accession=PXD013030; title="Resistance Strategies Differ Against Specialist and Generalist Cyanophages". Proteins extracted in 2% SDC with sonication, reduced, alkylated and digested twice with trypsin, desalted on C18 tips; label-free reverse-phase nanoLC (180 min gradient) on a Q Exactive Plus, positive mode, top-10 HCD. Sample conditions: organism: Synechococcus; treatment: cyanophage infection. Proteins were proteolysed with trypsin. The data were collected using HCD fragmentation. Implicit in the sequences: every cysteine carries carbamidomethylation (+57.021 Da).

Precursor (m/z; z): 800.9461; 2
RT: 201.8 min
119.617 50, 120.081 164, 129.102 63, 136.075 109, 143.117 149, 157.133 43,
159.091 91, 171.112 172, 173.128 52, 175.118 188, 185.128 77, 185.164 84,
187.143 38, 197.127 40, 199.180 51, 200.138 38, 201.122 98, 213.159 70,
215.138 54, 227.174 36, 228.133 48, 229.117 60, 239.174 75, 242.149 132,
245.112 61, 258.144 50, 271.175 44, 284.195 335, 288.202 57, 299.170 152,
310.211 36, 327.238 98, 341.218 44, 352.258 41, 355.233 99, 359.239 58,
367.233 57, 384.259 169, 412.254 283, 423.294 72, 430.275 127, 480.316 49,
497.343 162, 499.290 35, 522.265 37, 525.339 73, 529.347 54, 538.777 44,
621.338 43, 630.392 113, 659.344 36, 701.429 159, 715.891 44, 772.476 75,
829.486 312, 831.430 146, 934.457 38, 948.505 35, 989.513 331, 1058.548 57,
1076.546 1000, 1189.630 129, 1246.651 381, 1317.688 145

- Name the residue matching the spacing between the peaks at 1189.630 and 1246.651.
  Subtraction gives 57.021, which matches the residue mass of glycine (G) (57.021).

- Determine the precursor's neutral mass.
  In daltons, 1599.878, from (m/z − 1.00728) × 2.

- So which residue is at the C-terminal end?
  R = arginine.

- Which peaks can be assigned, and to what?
  175.118 = y1; 288.202 = y2; 359.239 = y3; 430.275 = y4; 529.347 = y5; 630.392 = y6; 701.429 = y7; 829.486 = y9; 989.513 = y10; 1076.546 = y11; 538.777 = y11²⁺; 1189.630 = y12; 1246.651 = y13; 1317.688 = y14; 659.344 = y14²⁺; 715.891 = y15²⁺; 171.112 = b2; 284.195 = b3; 355.233 = b4; 412.254 = b5; 525.339 = b6; 271.175 = y2-NH3; 143.117 = a2; 327.238 = a4; 384.259 = a5; 497.343 = a6; 157.133 = internal LA-CO; 173.128 = internal IS-CO; 185.128 = internal LA; 199.180 = internal IL-CO; 201.122 = internal IS; 227.174 = internal IL; 242.149 = internal LAG; 258.144 = internal GIS

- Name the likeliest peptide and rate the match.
  GILAGISCGAATVAALR
Confidence: very high, 99%
Competing matches: -

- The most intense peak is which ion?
  The peak at m/z 1076.546 comes from y11, that is, the last 11 residues (SCGAATVAALR), charge 1+.

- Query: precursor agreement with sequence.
  That is an error of +0.6 ppm, since the calculated m/z is 800.9456.

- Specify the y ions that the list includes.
  y1, y2, y3, y4, y5, y6, y7, y9, y10, y11, y12, y13, y14 and y15.

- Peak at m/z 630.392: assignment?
  The m/z 630.392 peak is y6, meaning the last 6 residues (TVAALR), charge 1+.